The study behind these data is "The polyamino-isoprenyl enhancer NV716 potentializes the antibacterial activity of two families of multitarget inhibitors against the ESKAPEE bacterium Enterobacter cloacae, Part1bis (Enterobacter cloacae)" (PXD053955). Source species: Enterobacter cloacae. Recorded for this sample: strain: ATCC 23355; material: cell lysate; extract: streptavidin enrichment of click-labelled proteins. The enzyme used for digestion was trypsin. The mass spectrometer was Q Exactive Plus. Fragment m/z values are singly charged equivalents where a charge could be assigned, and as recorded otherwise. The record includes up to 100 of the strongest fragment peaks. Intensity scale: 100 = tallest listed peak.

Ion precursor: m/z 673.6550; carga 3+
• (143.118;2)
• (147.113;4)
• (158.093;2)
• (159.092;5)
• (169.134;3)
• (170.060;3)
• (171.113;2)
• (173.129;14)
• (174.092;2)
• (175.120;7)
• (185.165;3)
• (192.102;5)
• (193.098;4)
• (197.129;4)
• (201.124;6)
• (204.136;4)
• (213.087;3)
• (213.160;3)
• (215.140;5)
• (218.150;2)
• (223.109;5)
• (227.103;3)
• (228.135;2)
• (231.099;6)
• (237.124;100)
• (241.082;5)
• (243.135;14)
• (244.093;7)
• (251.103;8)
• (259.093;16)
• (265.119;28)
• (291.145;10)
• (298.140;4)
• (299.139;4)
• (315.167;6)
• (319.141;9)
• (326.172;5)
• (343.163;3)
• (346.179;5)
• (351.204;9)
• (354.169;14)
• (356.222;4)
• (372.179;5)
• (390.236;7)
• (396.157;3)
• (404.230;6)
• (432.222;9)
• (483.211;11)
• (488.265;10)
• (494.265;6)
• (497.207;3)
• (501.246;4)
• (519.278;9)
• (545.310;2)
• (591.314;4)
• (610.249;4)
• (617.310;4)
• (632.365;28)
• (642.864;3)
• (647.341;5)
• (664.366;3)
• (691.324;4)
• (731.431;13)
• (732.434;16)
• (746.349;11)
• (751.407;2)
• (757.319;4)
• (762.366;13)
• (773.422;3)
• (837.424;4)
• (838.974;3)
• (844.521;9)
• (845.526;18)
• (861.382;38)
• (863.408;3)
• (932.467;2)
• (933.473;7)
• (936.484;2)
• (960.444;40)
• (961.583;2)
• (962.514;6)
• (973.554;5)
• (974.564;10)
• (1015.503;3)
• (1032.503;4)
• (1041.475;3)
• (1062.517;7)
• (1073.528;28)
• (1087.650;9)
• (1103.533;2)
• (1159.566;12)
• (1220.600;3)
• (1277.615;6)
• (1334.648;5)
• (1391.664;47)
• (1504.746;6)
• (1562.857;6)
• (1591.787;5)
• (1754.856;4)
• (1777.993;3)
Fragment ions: 143.118 = int(IG-CO), 147.113 = y1, 171.113 = int(IG), 173.129 = int(SI-CO), 185.165 = int(IV-CO), 201.124 = int(SI), 204.136 = y2, 213.160 = int(IV), 223.109 = int(YS-CO), 228.135 = int(IGG), 231.099 = int(EE-CO), 237.124 = a2, 241.082 = int(EE-H2O), 251.103 = int(YS), 259.093 = int(EE), 265.119 = b2, 315.167 = int(SIGG), 319.141 = int(GGGF), 351.204 = y3, 488.265 = y4, 497.207 = b4-H2O, 617.310 = y5, 746.349 = y6, 861.382 = y7, 960.444 = y8, 1073.528 = y9, 1220.600 = y10, 1277.615 = y11, 1334.648 = y12, 1391.664 = y13, 1504.746 = y14, 1591.787 = y15, 1754.856 = y16
Call: TYYSIGGGFIVDEEHFGK
Confidence in the match: confident
Elemental formula: C94H131N21O29 | Theoretical neutral mass: 2017.9422 Da | Precursor error: +0.5 ppm